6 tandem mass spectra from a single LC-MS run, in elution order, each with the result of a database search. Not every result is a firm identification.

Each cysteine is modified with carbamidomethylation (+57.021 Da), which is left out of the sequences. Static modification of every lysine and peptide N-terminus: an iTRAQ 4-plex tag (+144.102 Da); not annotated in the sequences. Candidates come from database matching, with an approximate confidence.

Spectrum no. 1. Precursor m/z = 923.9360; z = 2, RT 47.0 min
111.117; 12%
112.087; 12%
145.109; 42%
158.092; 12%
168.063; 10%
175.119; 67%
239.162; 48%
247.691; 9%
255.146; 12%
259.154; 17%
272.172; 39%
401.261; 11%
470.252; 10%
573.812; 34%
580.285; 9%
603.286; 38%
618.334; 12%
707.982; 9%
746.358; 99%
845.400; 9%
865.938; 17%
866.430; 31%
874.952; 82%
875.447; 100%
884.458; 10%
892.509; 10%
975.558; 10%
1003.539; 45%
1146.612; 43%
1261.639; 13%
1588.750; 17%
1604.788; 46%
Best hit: NQTDKQPS[Phospho]GSFNR
Confidence: high, 90%
Runners-up: NQTDKQPSGS[Phospho]FNR, very low, 10%
Molecular formula: C68[13C]6H120N23[15N]2O28P | Mass error: -2.2 ppm | Precursor neutral mass: 1845.857 Da | Residues whose order the peaks leave open: Q2-D4, K5-Q6, P7-S8, G9-N12
Fragment annotation, assuming the first:
m/z 875.447: prec-H3PO4 2+ isotope
m/z 746.358: y7-H3PO4
m/z 874.952: prec-H3PO4 2+
m/z 175.119: y1
m/z 1003.539: b6
m/z 1146.612: y9-H3PO4
m/z 145.109: cleaved tag
m/z 603.286: b4
m/z 573.812: y9-H3PO4 2+
m/z 259.154: b1
m/z 1261.639: y10-H3PO4
m/z 112.087: immonium R-NH3
m/z 158.092: y1-NH3
m/z 401.261: int(KQ)
m/z 470.252: b3-H2O
m/z 580.285: y5

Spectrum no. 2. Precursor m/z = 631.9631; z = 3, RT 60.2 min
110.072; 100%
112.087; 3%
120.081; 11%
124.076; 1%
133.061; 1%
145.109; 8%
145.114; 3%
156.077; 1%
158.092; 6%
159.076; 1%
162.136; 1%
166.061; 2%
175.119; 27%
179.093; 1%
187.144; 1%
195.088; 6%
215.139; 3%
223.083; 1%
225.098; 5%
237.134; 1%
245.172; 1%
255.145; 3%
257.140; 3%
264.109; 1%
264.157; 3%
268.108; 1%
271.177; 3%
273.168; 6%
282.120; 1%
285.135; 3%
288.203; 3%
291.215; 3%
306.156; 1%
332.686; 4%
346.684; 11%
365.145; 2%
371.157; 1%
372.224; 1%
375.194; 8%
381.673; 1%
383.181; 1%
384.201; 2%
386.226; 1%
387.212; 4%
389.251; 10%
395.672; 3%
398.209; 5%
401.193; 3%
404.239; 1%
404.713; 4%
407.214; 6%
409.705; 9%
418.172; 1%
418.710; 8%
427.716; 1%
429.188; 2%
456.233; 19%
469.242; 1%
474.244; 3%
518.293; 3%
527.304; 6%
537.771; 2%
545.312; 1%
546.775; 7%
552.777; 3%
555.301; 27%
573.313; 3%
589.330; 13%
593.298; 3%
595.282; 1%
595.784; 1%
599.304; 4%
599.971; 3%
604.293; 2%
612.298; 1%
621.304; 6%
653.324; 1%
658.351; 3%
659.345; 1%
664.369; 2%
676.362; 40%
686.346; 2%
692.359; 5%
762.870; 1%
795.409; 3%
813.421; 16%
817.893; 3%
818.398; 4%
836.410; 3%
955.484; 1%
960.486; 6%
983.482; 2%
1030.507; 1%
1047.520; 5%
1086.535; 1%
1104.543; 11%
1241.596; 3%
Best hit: QNS[Phospho]VHGSFHSAETLR
Confidence: very high, 99%
Molecular formula: C74[13C]3H121N25[15N]O28P | Mass error: +1.2 ppm | Precursor neutral mass: 1892.867 Da | Residues whose order the peaks leave open: S3-V4
Fragment annotation:
m/z 110.072: immonium H
m/z 676.362: y6
m/z 175.119: y1
m/z 555.301: b4-H3PO4
m/z 456.233: b3-H3PO4
m/z 813.421: y7
m/z 589.330: y5
m/z 346.684: b5-H3PO4 2+
m/z 1104.543: y10
m/z 120.081: immonium F
m/z 389.251: y3
m/z 375.194: b6-H3PO4 2+
m/z 145.109: cleaved tag
m/z 418.710: b7-H3PO4 2+
m/z 195.088: int(HG)
m/z 621.304: y11 2+
m/z 158.092: y1-NH3
m/z 407.214: y7 2+
m/z 960.486: y8
m/z 273.168: b1
m/z 692.359: b5-H3PO4
m/z 1047.520: y9
m/z 225.098: int(HS)
m/z 398.209: y7-H2O 2+
m/z 387.212: b2
m/z 599.304: prec-H3PO4 3+
m/z 285.135: int(FH)
m/z 518.293: y4
m/z 1241.596: y11
m/z 271.177: y2-NH3
m/z 795.409: y7-H2O
m/z 112.087: immonium R-NH3
m/z 658.351: y6-H2O
m/z 288.203: y2
m/z 836.410: b7-H3PO4
m/z 215.139: int(TL)
m/z 552.777: y10 2+
m/z 257.140: int(FH-CO)
m/z 395.672: b5 2+
m/z 429.188: int(HGSF)
m/z 983.482: b8-H3PO4
m/z 604.293: b10-H3PO4 2+
m/z 372.224: y3-NH3
m/z 159.076: int(SA)
m/z 612.298: y11-H2O 2+
m/z 237.134: int(VH)
m/z 187.144: int(TL-CO)
m/z 245.172: a1
m/z 1086.535: y10-H2O
m/z 264.109: int(HGS-H2O)
m/z 282.120: int(HGS)

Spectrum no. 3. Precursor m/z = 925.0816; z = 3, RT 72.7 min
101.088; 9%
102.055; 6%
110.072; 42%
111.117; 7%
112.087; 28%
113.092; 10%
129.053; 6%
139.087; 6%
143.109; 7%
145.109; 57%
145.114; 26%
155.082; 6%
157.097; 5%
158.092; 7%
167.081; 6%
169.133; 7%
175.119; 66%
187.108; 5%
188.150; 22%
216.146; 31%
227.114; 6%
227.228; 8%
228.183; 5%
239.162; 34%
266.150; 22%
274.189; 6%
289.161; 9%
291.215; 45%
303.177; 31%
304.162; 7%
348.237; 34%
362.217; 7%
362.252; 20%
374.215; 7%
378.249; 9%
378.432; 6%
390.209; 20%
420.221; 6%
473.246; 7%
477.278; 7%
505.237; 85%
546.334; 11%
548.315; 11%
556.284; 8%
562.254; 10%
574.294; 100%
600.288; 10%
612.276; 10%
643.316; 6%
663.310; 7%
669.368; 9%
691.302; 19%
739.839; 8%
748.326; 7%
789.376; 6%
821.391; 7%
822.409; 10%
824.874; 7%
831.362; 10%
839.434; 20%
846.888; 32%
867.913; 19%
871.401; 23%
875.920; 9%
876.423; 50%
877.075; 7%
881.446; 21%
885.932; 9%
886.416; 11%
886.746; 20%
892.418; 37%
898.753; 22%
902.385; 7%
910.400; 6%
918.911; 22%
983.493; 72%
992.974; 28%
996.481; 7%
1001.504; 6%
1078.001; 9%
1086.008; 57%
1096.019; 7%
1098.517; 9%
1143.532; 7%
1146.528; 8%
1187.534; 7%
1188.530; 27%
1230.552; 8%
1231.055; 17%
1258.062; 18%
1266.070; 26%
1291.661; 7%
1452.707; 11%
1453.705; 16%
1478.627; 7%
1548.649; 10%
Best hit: ASSDGEGTMSRPASVDGSPVS[Phospho]PSTNR
Confidence: very high, 98%
Molecular formula: C104[13C]3H178N34[15N]O47PS | Mass error: +3.1 ppm | Precursor neutral mass: 2772.223 Da | Residues whose order the peaks leave open: T8-R11, P12-S14, G17-S18, P19-S21, P22-T24
Fragment annotation:
m/z 574.294: y5
m/z 505.237: b4
m/z 983.493: y10-H3PO4
m/z 175.119: y1
m/z 145.109: cleaved tag
m/z 1086.008: y22-H3PO4 2+
m/z 892.418: prec-H3PO4 3+
m/z 846.888: b16 2+
m/z 303.177: b2
m/z 216.146: b1
m/z 992.974: y20-H3PO4 2+
m/z 112.087: immonium R-NH3
m/z 188.150: a1
m/z 918.911: b18 2+
m/z 839.434: y8-H3PO4
m/z 390.209: b3
m/z 691.302: b6
m/z 1231.055: y25-H3PO4 2+ isotope
m/z 1453.705: y15-H3PO4 isotope
m/z 1452.707: y15-H3PO4
m/z 562.254: b5
m/z 612.276: b11 2+
m/z 831.362: b8-H2O
m/z 1098.517: y11-H3PO4
m/z 289.161: y2
m/z 1230.552: y25-H3PO4 2+
m/z 556.284: y5-H2O
m/z 739.839: b14 2+
m/z 663.310: a6
m/z 1143.532: b23-H3PO4 2+
m/z 748.326: b7
m/z 362.217: a3
m/z 158.092: y1-NH3
m/z 789.376: b15 2+
m/z 910.400: b18-NH3 2+
m/z 643.316: y6-H3PO4
m/z 420.221: y8-H3PO4 2+
m/z 102.055: immonium E
m/z 187.108: int(SV)

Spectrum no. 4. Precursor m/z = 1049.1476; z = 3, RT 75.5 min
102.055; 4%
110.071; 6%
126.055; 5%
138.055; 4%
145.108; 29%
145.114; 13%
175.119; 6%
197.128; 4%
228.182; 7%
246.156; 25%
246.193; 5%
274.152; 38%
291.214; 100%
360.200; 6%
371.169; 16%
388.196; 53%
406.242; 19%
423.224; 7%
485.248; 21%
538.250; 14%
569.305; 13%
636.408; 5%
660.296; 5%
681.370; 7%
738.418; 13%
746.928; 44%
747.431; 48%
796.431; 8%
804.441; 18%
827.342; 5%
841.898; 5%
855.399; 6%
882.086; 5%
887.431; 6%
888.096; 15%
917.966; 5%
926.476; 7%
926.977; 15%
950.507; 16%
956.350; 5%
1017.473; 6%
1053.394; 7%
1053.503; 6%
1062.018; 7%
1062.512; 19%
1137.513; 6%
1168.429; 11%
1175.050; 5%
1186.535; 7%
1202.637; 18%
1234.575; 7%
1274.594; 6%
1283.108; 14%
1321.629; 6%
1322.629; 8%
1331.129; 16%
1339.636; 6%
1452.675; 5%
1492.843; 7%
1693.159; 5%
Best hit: ENPPVEDS[Phospho]SDEDDKRNPGNLYDK
Confidence: moderate, 65%
Runners-up: ENPPVEDSS[Phospho]DEDDKRNPGNLYDK, very low, 35%
Precursor neutral mass: 3144.421 Da
Fragment annotation, assuming the first:
m/z 291.214: y1
m/z 388.196: b2
m/z 747.431: y10 2+ isotope
m/z 746.928: y10 2+
m/z 274.152: b1
m/z 145.108: cleaved tag
m/z 246.156: a1
m/z 485.248: b3
m/z 406.242: y2
m/z 1202.637: y9-H2O
m/z 804.441: y11 2+
m/z 950.507: y7
m/z 371.169: b2-NH3
m/z 538.250: int(PPVED)
m/z 569.305: y3
m/z 738.418: y10-NH3 2+
m/z 796.431: y5
m/z 1062.018: y16-H3PO4 2+
m/z 1492.843: y10
m/z 681.370: b5
m/z 423.224: int(PPVE)
m/z 926.476: y13 2+
m/z 360.200: a2
m/z 917.966: y13-NH3 2+
m/z 660.296: int(PGNLYD)
m/z 197.128: int(PV)
m/z 102.055: immonium E

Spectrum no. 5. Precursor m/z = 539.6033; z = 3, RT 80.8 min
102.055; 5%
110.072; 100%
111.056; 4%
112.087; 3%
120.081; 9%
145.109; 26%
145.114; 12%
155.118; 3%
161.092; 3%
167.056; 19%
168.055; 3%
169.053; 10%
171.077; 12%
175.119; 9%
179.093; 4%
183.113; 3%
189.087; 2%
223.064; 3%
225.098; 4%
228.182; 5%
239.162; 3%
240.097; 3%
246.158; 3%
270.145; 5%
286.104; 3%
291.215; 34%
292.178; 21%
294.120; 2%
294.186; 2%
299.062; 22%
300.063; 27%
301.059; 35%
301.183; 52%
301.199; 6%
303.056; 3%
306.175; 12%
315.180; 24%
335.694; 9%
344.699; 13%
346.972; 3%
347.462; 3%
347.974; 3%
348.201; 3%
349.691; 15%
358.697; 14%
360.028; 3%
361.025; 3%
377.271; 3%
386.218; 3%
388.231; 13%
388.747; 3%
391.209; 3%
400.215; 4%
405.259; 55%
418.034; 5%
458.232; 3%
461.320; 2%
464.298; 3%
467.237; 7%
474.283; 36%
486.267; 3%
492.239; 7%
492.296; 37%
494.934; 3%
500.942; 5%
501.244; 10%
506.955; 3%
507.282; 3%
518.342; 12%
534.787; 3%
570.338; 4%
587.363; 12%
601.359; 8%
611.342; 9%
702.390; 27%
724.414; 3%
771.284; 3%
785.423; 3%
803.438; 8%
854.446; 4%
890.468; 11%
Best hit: FLSHSTDS[Phospho]LNK
Confidence: high, 95%
Molecular formula: C62[13C]6H110N17[15N]2O24P | Mass error: +1.9 ppm | Precursor neutral mass: 1615.788 Da | Residues whose order the peaks leave open: T6-S8, L9-N10
Fragment annotation:
m/z 110.072: immonium H
m/z 405.259: b2
m/z 492.296: b3
m/z 474.283: b3-H2O
m/z 291.215: y1
m/z 702.390: y5-H3PO4
m/z 145.109: cleaved tag
m/z 315.180: b4 2+
m/z 292.178: b1
m/z 349.691: b5-H2O 2+
m/z 358.697: b5 2+
m/z 388.231: y2-NH3
m/z 587.363: y4-H3PO4
m/z 518.342: y3
m/z 171.077: int(ST-H2O)
m/z 306.175: b4-H2O 2+
m/z 890.468: y7-H3PO4
m/z 501.244: b8-H3PO4 2+
m/z 611.342: b4-H2O
m/z 120.081: immonium F
m/z 803.438: y6-H3PO4
m/z 225.098: int(SH)
m/z 400.215: b6-H2O 2+
m/z 161.092: int(ST-CO)
m/z 377.271: a2
m/z 464.298: a3
m/z 189.087: int(ST)
m/z 294.186: y4-H3PO4 2+

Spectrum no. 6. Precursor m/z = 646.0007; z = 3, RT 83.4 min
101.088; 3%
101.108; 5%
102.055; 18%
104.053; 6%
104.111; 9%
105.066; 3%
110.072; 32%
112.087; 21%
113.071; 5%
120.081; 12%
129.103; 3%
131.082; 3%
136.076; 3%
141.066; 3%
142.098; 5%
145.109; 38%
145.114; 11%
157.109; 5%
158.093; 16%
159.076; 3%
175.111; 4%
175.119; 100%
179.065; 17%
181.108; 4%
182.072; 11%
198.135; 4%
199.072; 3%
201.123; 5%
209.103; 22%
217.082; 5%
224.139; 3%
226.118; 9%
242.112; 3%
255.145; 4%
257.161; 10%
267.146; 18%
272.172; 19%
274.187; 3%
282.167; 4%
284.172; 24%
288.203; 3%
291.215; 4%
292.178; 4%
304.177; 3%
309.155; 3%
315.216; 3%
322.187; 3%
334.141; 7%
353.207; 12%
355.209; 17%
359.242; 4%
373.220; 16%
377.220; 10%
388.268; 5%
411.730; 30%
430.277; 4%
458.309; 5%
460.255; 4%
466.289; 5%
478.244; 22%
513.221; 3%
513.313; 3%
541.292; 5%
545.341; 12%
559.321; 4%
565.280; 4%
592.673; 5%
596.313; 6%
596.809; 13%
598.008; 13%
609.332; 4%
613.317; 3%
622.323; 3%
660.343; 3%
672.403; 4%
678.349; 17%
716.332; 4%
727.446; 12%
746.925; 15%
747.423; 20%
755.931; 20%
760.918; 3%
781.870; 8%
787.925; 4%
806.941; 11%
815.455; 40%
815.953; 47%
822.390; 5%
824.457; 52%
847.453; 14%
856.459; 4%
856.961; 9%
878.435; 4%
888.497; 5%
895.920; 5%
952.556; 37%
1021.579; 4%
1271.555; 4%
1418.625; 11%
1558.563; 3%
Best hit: HAIM[Oxidation]RSPQMVS[Phospho]AIVR
Confidence: moderate, 80%
Runners-up: HAIM[Oxidation]RS[Phospho]PQMVSAIVR, very low, 15%
Precursor neutral mass: 1934.980 Da
Fragment annotation, assuming the first:
m/z 175.119: y1
m/z 145.109: cleaved tag
m/z 110.072: immonium H
m/z 112.087: immonium R-NH3
m/z 158.093: y1-NH3
m/z 353.207: b2
m/z 257.161: y2-NH3
m/z 104.053: immonium M
m/z 466.289: b3
m/z 541.292: b8 2+
m/z 458.309: y4
m/z 157.109: y1-H2O
m/z 856.459: b6
m/z 282.167: b1
m/z 613.317: b4
m/z 274.187: y2

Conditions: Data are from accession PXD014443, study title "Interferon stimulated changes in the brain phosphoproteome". Derived from Mus musculus. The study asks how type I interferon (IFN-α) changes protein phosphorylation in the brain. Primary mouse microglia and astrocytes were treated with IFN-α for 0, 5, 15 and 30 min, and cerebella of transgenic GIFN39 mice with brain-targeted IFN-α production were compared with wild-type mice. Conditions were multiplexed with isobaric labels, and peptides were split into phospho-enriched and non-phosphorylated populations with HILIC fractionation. Sample details: material: primary astrocytes; extract: singly phosphorylated peptides; fraction: 2. The proteins underwent trypsin digestion. Instrument for these spectra: Q Exactive.